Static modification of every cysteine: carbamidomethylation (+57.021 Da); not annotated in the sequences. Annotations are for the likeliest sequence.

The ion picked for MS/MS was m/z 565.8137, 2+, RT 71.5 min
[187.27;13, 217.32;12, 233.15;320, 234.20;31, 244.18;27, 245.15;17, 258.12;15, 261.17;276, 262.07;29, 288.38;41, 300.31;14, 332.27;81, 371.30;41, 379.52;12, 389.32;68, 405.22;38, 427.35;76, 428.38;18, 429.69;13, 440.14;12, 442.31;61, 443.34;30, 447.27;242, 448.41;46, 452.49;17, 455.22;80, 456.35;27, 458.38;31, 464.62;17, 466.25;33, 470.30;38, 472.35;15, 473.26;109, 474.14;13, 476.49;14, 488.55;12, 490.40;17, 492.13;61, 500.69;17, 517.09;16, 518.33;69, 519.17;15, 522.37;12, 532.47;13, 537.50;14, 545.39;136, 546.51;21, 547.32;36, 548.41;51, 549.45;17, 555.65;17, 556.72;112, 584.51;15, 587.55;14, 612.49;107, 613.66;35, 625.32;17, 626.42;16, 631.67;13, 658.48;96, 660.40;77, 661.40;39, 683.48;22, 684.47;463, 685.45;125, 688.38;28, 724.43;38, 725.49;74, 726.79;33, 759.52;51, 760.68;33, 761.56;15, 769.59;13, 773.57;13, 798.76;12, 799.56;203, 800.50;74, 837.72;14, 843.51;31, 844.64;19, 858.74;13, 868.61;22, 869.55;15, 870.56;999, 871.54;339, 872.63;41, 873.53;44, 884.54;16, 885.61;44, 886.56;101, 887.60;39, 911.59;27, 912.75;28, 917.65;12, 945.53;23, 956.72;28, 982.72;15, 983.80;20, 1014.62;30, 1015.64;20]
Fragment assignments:
870.56  y_8+
684.47  y_6+
871.54  y_8+ M+1
233.15  a_2+
261.17  b_2+
447.27  b_4+
799.56  y_7+
685.45  y_6+ M+1
556.72  precursor-H2O++
332.27  b_3+
800.50  y_7+ M+1
448.41  b_4+ M+1
288.38  y_2+
843.51  b_8+
458.38  y_4+
844.64  b_8+ M+1
Proposed peptides: {"FIADPEGIIR": "99%"}
PTMs: none
Formula: C52H83N13O15
Theoretical neutral mass: 1129.6132 Da
Mass error: -0.3 ppm
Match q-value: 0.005
From protein: Alkyl hydroperoxide reductase C (ahpC, Q1DC07)
Taxon: Myxococcus xanthus
Specificity: one end was not made by the enzyme

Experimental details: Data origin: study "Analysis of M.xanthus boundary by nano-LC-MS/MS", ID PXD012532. Sample species: Myxococcus xanthus DK 1622. Sample conditions: strain: DK1622; material: colony cells from interaction zone; medium: CTT agar (1.5%); pairing: wild type with wild type (non-boundary); genotype: wild type. Peptides were produced with trypsin as the protease. Tandem mass spectra were obtained on LTQ Orbitrap Velos by means of CID fragmentation. Fragment m/z values are accurate only to about 0.5.